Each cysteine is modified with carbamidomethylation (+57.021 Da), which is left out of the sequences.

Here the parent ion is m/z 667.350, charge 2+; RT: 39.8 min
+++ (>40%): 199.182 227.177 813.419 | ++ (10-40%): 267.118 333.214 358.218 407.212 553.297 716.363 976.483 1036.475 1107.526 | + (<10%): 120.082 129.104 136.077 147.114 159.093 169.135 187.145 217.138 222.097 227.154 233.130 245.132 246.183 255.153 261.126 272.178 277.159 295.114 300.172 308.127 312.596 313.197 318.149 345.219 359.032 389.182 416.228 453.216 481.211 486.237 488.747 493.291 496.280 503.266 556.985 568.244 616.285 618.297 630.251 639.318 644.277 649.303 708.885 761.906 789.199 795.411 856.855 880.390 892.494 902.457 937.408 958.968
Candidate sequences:
* LLMYPYGYSVK | near certain, 99%
Monoisotopic mass: 1332.6788 Da
Source protein: Carboxypeptidase A4 (CPA4, Q9UI42)
Residues: 313-323
Taxon: Homo sapiens
Measured neutral mass: 1332.685 Da
Order not shown by the fragments: none
Explained peaks: 147.11 (y(1)), 246.18 (y(2)), 333.21 (y(3)), 496.28 (y(4)), 553.30 (y(5)), 277.16 (y(5)++), 716.36 (y(6)), 813.42 (y(7)), 407.21 (y(7)++), 976.48 (y(8)), 488.75 (y(8)++), 1107.53 (y(9)), 227.18 (b(2)), 358.22 (b(3)), 129.10 (y(1)-H2O), 795.41 (y(7)-H2O), 503.27 (b(4)-H2O), 199.18 (a(2)), 217.14 (internal LM-CO), 233.13 (internal YP-CO), 245.13 (internal LM), 261.13 (internal YP), 267.12 (internal MY-CO), 295.11 (internal MY), 308.13 (internal GYS), 318.15 (internal PYG), 481.21 (internal YPYG), 568.24 (internal PYGYS), 136.08 (immonium Y)

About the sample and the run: Taxonomy: Homo sapiens. Fragmentation mode: HCD.